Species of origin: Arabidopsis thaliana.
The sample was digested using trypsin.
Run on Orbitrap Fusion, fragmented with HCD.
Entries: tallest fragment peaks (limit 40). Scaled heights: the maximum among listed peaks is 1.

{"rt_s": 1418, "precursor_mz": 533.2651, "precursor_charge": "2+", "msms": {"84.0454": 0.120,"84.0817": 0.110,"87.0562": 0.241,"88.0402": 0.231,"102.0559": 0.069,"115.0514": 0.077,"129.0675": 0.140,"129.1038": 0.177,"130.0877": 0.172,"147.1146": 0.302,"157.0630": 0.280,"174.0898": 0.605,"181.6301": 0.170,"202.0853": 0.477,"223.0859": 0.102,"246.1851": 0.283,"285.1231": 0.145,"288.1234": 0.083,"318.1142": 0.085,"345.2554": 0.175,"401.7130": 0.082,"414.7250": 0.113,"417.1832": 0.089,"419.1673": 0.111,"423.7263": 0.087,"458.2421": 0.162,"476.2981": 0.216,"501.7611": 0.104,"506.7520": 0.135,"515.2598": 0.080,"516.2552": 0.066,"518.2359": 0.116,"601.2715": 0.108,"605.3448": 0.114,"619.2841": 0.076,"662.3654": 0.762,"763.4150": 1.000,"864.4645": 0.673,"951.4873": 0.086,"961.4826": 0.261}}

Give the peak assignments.
763.4150,y7
662.3654,y6
864.4645,y8
174.0898,a2
202.0853,b2
147.1146,y1
246.1851,y2
87.0562,a1
476.2981,y4
129.1038,y1-18
345.2554,y3
130.0877,y1-17
285.1231,b3-18
84.0454,imm. E-18
605.3448,y5
419.1673,int(TGEM)
84.0817,imm. K-17
423.7263,y8-18^2+
288.1234,int(TGE)
102.0559,imm. E

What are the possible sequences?
NSTTGEMVVK - 99%

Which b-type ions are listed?
b2.